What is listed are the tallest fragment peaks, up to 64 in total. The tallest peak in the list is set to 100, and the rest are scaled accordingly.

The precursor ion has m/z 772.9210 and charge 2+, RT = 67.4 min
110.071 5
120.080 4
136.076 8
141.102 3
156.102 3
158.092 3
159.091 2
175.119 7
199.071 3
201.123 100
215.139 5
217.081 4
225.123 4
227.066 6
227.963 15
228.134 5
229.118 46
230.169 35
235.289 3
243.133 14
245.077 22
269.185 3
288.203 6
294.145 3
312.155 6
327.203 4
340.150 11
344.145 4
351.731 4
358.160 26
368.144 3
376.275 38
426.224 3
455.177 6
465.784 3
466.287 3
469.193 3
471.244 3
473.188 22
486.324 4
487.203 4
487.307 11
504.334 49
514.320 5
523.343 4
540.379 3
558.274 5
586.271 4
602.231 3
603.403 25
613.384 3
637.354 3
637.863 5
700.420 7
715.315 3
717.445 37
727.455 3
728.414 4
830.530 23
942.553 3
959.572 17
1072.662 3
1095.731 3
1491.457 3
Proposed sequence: DIEDLELNVQK(tmt) - 99%
Modified residues: a TMT 6/10/11-plex tag on K11
Elemental formula: C64[13C]4H114N15[15N]O24
Theoretical neutral mass: 1543.8296 Da
Mass error: -1.4 ppm
Share of listed intensity explained: 80%
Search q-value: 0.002
Observed mass: 1543.827 Da
Explained peaks:
376.28  y1
504.33  y2
603.40  y3
717.45  y4
830.53  y5
959.57  y6
1072.66  y7
229.12  b2
358.16  b3
473.19  b4
586.27  b5
715.32  b6
486.32  y2-H2O
487.31  y2-NH3
700.42  y4-NH3
942.55  y6-NH3
340.15  b3-H2O
455.18  b4-H2O
201.12  a2
558.27  a5
215.14  int. IE-CO
217.08  int. ED-CO
225.12  int. IE-H2O
227.07  int. ED-H2O
228.13  int. LN
243.13  int. IE
245.08  int. ED
327.20  int. LNV
471.24  int. IEDL
487.20  int. EDLE
230.17  whole tag

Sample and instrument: The sample was obtained from Drosophila melanogaster. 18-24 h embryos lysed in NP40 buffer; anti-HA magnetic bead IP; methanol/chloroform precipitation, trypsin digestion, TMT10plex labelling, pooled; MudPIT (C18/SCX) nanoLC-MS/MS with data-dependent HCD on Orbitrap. Recorded for this sample: material: embryos; time: 18-24 h after egg laying; extract: anti-HA immunoprecipitation; mixed conditions: BRWD3-HA IP and Oregon-R control IP, 3 replicates each. The proteins had been digested by trypsin. Instrument used: Orbitrap Fusion. Fragmentation used: HCD.